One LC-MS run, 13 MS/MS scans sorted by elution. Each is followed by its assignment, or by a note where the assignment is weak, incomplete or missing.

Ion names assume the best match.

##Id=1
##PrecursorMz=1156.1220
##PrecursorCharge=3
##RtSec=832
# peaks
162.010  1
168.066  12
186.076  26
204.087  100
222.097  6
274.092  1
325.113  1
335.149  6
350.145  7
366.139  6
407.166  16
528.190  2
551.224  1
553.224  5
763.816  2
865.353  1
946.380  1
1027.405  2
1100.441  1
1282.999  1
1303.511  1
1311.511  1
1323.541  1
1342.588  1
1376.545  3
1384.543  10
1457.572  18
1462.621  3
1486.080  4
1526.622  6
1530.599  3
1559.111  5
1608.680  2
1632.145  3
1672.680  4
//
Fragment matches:
335.149  y2 +C[Carbamidomethyl]R
551.224  y4 +TD
553.224  y9-17^2
168.066  HexNAc-2H2O oxonium
186.076  HexNAc-H2O oxonium
204.087  HexNAc oxonium
366.139  HexHexNAc oxonium
528.190  Hex2HexNAc oxonium
763.816  Y1^2
865.353  Y2^2
946.380  Y3^2
1027.405  Y4^2
1323.541  Y0
1526.622  Y1
1672.680  Y1+Fuc
Putative peptide: SNSSM[Oxidation]HITDC[Carbamidomethyl]R, glycosylated (about 2143 Da of glycan, composition uncertain)
Chance of being right: 0.90

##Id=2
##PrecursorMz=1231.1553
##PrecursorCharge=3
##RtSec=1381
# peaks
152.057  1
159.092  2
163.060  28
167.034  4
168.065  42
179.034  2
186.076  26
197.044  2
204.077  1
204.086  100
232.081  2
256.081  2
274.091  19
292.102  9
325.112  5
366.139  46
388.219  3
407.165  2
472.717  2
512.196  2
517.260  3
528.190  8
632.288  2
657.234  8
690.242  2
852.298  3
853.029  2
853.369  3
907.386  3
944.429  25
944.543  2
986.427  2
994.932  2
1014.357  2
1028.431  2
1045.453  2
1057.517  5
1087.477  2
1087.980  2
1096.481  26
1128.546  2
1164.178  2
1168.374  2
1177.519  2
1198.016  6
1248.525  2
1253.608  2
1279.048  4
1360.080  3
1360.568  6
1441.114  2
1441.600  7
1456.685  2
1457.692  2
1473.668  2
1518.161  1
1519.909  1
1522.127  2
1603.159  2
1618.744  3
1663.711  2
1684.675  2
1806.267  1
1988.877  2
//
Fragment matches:
388.219  y4
517.260  y5 +E
632.288  y6 +D
944.429  y9 +PSQ
472.717  y9^2
1057.517  y10 +L
1128.546  y11 +A
1473.668  y14 +GC[Carbamidomethyl]Q
1045.453  b9
1028.431  b9-17
168.065  HexNAc-2H2O oxonium
186.076  HexNAc-H2O oxonium
204.086  HexNAc oxonium
366.139  HexHexNAc oxonium
528.190  Hex2HexNAc oxonium
853.029  Y3^3
994.932  Y0^2
1096.481  Y1^2
1198.016  Y2^2
1279.048  Y3^2
1360.080  Y4^2
1441.114  Y5^2
1988.877  Y0
159.092  W immonium
853.369  Y3^3 iso1
Putative peptide: WNNTGC[Carbamidomethyl]QALPSQDEGPSK with an N-glycan of about 1703 Da, composition not settled
Chance of being right: 0.90

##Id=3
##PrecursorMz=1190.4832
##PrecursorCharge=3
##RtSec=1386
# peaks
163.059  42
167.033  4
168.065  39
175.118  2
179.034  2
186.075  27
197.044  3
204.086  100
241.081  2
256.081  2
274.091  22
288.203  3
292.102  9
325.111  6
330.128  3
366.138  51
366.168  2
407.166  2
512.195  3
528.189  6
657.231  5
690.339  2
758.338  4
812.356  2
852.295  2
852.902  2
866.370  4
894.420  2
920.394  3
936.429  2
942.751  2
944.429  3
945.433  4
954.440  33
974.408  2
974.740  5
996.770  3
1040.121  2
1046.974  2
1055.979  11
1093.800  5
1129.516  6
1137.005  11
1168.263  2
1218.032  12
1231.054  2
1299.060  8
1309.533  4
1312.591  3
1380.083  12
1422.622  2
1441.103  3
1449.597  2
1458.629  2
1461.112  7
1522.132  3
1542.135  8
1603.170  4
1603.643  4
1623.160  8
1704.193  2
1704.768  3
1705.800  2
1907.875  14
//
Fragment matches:
175.118  y1 +R
288.203  y2 +L
330.128  b3 +EEA
241.081  b2-18
168.065  HexNAc-2H2O oxonium
186.075  HexNAc-H2O oxonium
204.086  HexNAc oxonium
366.138  HexHexNAc oxonium
528.189  Hex2HexNAc oxonium
758.338  Y3^3
812.356  Y4^3
852.902  Y0^2
866.370  Y5^3
954.440  Y1^2
1055.979  Y2^2
1137.005  Y3^2
1218.032  Y4^2
1299.060  Y5^2
1704.768  Y0
1907.875  Y1
Putative peptide: EEAMLYHNQTAELR, glycosylated (about 1865 Da of glycan, composition uncertain)
Chance of being right: 0.90

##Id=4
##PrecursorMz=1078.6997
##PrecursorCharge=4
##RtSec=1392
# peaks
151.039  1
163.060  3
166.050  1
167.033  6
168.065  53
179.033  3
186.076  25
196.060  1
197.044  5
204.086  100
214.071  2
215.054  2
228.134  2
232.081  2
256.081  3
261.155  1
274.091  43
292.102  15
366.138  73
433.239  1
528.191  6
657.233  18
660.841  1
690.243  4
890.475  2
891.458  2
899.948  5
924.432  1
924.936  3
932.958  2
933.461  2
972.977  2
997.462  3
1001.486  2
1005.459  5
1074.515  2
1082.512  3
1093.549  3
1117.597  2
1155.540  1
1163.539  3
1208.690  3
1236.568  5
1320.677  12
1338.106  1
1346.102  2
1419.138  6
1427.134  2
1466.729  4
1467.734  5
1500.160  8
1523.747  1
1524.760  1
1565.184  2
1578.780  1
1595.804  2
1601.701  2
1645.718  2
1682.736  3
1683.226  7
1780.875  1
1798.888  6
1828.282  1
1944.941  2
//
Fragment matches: no assignments
Putative peptide: unidentified

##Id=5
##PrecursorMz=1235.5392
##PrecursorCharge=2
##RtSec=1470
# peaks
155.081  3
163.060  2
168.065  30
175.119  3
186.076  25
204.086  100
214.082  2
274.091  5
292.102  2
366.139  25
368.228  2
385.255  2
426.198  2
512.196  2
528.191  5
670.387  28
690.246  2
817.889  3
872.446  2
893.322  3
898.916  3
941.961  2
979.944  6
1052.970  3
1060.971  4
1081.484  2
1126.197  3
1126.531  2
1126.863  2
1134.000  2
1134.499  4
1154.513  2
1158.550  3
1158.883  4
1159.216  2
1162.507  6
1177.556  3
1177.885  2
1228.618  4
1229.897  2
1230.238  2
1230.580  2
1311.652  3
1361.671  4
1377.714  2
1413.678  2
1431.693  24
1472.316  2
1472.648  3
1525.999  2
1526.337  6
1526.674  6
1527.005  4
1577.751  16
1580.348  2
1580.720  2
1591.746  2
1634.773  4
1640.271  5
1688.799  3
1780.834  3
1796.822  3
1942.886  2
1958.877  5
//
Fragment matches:
175.119  y1 +R
385.255  y3 +PL
670.387  y6 +PTS
872.446  y8 +SD
368.228  y3-17
426.198  b4-18
168.065  HexNAc-2H2O oxonium
186.076  HexNAc-H2O oxonium
204.086  HexNAc oxonium
366.139  HexHexNAc oxonium
512.196  HexHexNAcFuc oxonium
528.191  Hex2HexNAc oxonium
817.889  Y2^2
898.916  Y3^2
979.944  Y4^2
1060.971  Y5^2
1228.618  Y0
1431.693  Y1
1577.751  Y1+Fuc
1634.773  Y2
1780.834  Y2+Fuc
1796.822  Y3
1958.877  Y4
Putative peptide: ENISDPTSPLR, glycosylated (about 1241 Da of glycan, composition uncertain)
Chance of being right: 0.90

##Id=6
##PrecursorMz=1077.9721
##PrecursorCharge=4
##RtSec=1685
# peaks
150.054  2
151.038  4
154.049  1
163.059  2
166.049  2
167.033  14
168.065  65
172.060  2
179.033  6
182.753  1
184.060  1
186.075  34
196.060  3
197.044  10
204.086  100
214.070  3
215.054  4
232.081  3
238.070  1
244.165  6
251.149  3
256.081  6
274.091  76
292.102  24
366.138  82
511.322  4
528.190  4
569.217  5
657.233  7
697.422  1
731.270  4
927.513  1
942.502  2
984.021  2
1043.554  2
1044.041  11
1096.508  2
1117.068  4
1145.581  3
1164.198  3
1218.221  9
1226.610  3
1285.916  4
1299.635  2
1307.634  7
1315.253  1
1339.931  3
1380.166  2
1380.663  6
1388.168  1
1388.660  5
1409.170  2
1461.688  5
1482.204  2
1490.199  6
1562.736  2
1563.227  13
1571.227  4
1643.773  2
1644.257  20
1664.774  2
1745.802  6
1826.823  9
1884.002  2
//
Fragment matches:
244.165  y2 +PK
511.322  y5 +GPL
697.422  y7 +SV
927.513  y9 +TE
251.149  b2 +LH
168.065  HexNAc-2H2O oxonium
186.075  HexNAc-H2O oxonium
204.086  HexNAc oxonium
366.138  HexHexNAc oxonium
528.190  Hex2HexNAc oxonium
1043.554  Y1^2
1388.168  Y5^2
Putative peptide: LHINHNNLTESVGPLPK carrying about 2426 Da of N-glycan of unsettled composition
Chance of being right: 0.90

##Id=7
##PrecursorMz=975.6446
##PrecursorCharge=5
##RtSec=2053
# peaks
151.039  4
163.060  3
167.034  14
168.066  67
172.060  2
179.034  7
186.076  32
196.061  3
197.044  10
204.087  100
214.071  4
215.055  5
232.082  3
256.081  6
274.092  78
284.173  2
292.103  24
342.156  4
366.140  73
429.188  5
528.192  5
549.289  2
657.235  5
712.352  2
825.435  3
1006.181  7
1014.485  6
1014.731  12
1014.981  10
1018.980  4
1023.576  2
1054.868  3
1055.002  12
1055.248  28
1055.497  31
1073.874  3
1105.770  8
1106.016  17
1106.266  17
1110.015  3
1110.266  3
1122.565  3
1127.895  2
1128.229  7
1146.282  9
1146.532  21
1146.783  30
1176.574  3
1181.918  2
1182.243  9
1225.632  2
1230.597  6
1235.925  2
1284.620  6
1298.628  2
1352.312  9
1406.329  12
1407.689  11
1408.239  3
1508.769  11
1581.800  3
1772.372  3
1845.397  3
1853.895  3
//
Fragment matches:
284.173  y2 +HK
549.289  y4 +HQ
712.352  y5 +Y
825.435  y6 +L
1023.576  y8 +VV
1225.632  y10 +SD
342.156  b3 +FGH
429.188  b4 +S
168.066  HexNAc-2H2O oxonium
186.076  HexNAc-H2O oxonium
204.087  HexNAc oxonium
274.092  NeuAc-H2O oxonium
292.103  NeuAc oxonium
366.140  HexHexNAc oxonium
528.192  Hex2HexNAc oxonium
657.235  HexHexNAcNeuAc oxonium
1006.181  Y1^3
1054.868  Y1+Fuc^3
1073.874  Y2^3
1122.565  Y2+Fuc^3
1127.895  Y3^3
1181.918  Y4^3
1235.925  Y5^3
1508.769  Y1^2
1581.800  Y1+Fuc^2
1772.372  Y4^2
1128.229  Y3^3 iso1
1182.243  Y4^3 iso1
Putative peptide: FGHSPLVN[Glycan:HexNAc4Hex5Fuc1NeuAc1]LTGGLSHASDVVLYHQHK picked at isotope +1
Chance of being right: 0.90
Formula: C206H322N42O93 | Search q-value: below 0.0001 | Order not shown by the fragments: F1-H3, P5-A16, S17-D18, H23-Q24, H25-K26

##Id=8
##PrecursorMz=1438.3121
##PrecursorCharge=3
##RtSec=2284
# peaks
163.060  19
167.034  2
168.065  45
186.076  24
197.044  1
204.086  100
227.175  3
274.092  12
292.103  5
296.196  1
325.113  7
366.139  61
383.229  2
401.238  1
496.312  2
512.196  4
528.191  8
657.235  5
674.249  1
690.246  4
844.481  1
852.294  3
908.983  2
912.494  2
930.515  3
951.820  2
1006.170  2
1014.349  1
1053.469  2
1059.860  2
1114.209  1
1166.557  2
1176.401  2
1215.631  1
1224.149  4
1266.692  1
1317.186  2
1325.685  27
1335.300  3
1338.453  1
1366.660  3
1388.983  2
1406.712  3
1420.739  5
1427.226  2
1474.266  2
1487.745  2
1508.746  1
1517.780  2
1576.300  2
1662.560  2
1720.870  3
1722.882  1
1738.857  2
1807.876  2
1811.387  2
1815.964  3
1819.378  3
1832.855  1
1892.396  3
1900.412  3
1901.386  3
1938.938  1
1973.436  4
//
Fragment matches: no assignments
Putative peptide: not identified

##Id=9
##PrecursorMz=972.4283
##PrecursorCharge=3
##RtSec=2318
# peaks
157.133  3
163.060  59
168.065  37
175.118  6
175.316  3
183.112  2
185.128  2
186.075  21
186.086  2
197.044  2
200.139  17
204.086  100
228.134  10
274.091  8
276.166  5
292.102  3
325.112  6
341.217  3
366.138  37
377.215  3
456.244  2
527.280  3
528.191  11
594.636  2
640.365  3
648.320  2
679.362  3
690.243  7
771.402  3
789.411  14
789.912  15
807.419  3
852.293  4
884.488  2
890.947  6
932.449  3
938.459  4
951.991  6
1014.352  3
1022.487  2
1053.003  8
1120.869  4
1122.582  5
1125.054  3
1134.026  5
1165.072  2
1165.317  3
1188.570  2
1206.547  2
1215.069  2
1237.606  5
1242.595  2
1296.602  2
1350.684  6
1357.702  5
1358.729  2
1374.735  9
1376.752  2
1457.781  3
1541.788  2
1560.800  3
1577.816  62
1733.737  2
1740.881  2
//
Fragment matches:
175.118  y1 +R
276.166  y2 +T
377.215  y3 +T
228.134  b2 +NI
341.217  b3 +L
456.244  b4 +D
527.280  b5 +A
640.365  b6 +L
771.402  b7 +M
884.488  b8 +L
200.139  a2
168.065  HexNAc-2H2O oxonium
186.075  HexNAc-H2O oxonium
204.086  HexNAc oxonium
366.138  HexHexNAc oxonium
528.191  Hex2HexNAc oxonium
648.320  Y3^3
789.411  Y1^2
890.947  Y2^2
1053.003  Y4^2
1134.026  Y5^2
1374.735  Y0
1577.816  Y1
157.133  internal AL-28
185.128  internal AL
789.912  Y1^2 iso1
Putative peptide: NILDALMLNTTR, glycosylated (about 1541 Da of glycan, composition uncertain)
Chance of being right: 0.90

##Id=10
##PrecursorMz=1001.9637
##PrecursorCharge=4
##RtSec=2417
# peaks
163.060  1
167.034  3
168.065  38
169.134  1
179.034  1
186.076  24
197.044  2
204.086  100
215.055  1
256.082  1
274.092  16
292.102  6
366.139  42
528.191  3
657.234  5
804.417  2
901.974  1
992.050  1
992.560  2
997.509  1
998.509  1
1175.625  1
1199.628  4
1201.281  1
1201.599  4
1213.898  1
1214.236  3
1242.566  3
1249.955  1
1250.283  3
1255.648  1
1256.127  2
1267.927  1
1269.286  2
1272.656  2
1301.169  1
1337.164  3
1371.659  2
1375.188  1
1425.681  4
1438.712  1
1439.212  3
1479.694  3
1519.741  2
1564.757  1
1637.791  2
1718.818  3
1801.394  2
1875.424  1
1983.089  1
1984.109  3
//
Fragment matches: no assignments
Putative peptide: none found

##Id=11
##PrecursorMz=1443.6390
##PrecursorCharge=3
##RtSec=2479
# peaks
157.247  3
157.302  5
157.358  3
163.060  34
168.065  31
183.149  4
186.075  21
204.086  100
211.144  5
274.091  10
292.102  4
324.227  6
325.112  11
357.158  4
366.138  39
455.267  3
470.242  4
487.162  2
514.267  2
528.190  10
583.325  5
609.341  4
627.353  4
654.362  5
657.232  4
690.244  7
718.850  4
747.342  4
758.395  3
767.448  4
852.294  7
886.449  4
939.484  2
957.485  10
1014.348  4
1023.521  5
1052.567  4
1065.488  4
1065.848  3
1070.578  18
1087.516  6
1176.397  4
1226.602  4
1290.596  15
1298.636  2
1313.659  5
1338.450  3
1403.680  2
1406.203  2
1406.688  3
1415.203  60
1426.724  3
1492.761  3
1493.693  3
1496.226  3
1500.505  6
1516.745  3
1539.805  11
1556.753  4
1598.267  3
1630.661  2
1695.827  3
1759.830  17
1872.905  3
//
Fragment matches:
1087.516  y10
1556.753  y15
514.267  b5
627.353  b6 +L
758.395  b7 +M
886.449  b8 +Q
957.485  b9 +A
1070.578  b10 +L
1426.724  b14
1539.805  b15 +L
1023.521  y10-64
1492.761  y15-64
609.341  b6-18
939.484  b9-18
1052.567  b10-18
168.065  HexNAc-2H2O oxonium
186.075  HexNAc-H2O oxonium
204.086  HexNAc oxonium
366.138  HexHexNAc oxonium
528.190  Hex2HexNAc oxonium
1313.659  Y0^2
1415.203  Y1^2
1516.745  Y2^2
1759.830  Y5^2
183.149  internal PL-28
211.144  internal PL
324.227  internal PLL
357.158  internal PMGA
455.267  internal PLLM
470.242  internal PMGAL
583.325  internal PLLMQ
654.362  internal PLLMQA
Putative peptide: MATPLLMQALPMGALPQGPM[Oxidation]QNATK, glycosylated (about 1703 Da of glycan, composition uncertain)
Chance of being right: 0.90

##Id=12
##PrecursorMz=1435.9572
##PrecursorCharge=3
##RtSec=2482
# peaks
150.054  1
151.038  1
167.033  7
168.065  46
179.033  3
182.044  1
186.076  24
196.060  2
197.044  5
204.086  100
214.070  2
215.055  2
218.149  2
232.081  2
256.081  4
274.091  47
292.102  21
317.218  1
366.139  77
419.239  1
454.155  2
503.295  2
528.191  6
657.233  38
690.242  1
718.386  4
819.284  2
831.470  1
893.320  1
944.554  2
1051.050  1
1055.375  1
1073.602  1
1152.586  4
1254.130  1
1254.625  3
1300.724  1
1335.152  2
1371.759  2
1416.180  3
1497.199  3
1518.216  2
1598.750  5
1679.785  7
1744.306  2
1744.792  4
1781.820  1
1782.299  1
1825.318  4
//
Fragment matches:
218.149  y2 +AK
317.218  y3 +V
503.295  y4 +W
718.386  y6 +NT
831.470  y7 +I
944.554  y8 +L
1073.602  y9 +E
1300.724  y11 +NL
1371.759  y12 +A
168.065  HexNAc-2H2O oxonium
186.076  HexNAc-H2O oxonium
204.086  HexNAc oxonium
274.091  NeuAc-H2O oxonium
292.102  NeuAc oxonium
366.139  HexHexNAc oxonium
528.191  Hex2HexNAc oxonium
657.233  HexHexNAcNeuAc oxonium
1051.050  Y0^2
1152.586  Y1^2
1254.130  Y2^2
1335.152  Y3^2
1416.180  Y4^2
1497.199  Y5^2
1254.625  Y2^2 iso1
Putative peptide: VLSN[Glycan:HexNAc4Hex5NeuAc2]NSDANLELINTWVAK
Chance of being right: 0.90
Formula: C176H285N31O92 | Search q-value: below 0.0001 | Order not shown by the fragments: V1-D7, N9-L10, N14-T15, A18-K19

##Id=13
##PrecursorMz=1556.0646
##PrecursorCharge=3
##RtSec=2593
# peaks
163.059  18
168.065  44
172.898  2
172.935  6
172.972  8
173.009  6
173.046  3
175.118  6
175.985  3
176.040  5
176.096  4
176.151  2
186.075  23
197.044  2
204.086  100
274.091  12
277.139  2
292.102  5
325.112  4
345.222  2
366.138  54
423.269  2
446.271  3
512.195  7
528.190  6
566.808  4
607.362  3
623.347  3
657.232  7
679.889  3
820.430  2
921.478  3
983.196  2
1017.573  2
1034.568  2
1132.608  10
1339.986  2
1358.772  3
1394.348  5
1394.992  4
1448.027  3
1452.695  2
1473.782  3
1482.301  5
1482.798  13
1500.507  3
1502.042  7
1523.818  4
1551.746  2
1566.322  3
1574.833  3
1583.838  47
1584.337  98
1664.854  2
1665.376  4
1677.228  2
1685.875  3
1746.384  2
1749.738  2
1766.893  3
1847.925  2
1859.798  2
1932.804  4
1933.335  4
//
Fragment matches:
175.118  y1 +R
345.222  y3 +GL
446.271  y4 +T
820.430  y7 +C[Carbamidomethyl]TL
921.478  y8 +T
1034.568  y9 +L
607.362  b5
1017.573  b9
1132.608  b10 +D
566.808  b10^2
623.347  b11^2 +L
1358.772  b12 +L
679.889  b12^2
168.065  HexNAc-2H2O oxonium
186.075  HexNAc-H2O oxonium
204.086  HexNAc oxonium
366.138  HexHexNAc oxonium
528.190  Hex2HexNAc oxonium
1482.301  Y0^2
1583.838  Y1^2
1482.798  Y0^2 iso1
1584.337  Y1^2 iso1
Putative peptide: LSLHRPALEDLLLGSEANLTC[Carbamidomethyl]TLTGLR carrying about 1703 Da of N-glycan of unsettled composition
Chance of being right: 0.90

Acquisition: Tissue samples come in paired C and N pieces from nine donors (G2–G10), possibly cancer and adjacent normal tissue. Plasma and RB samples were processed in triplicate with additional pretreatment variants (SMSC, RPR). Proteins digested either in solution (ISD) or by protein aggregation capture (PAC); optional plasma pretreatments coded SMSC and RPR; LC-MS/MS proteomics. Digestion: trypsin. Spectra were acquired by HCD fragmentation.